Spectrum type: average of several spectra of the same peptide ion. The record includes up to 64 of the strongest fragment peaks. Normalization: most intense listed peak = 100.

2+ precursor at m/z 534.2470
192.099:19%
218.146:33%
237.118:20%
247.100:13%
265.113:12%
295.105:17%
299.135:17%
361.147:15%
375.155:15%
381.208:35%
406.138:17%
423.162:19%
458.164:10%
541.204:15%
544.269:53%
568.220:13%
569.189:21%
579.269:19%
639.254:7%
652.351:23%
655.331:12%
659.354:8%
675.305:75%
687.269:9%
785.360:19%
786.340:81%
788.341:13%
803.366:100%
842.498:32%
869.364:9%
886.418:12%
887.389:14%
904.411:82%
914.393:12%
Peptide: YTQMYYAK
Confidence: 99%
Mods: none
Molecular formula: C50H70N10O14S
Calculated mass: 1066.4794 Da
Intensity explained: 69%
Backbone bonds with an ion: 6 of 7
Order taken from the database: A7-K8
Fragment assignments:
192.099:19% unknown
218.146:33% y2+
237.118:20% a2+
247.100:13% b2-H2O+
265.113:12% b2+
295.105:17% internal MY
299.135:17% unknown
361.147:15% internal TQM
375.155:15% b3-H2O+
381.208:35% y3+
406.138:17% unknown
423.162:19% internal QMY
458.164:10% internal MYY
541.204:15% unknown
544.269:53% y4+
568.220:13% unknown
569.189:21% unknown
579.269:19% unknown
639.254:7% unknown
652.351:23% unknown
655.331:12% unknown
659.354:8% unknown
675.305:75% y5+
687.269:9% b5+
785.360:19% unknown
786.340:81% y6-NH3+
788.341:13% unknown
803.366:100% y6+
842.498:32% unknown
869.364:9% unknown
886.418:12% unknown
887.389:14% y7-NH3+
904.411:82% y7+
914.393:12% unknown

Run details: Taxonomy: Zea mays. Fragmentation by CID.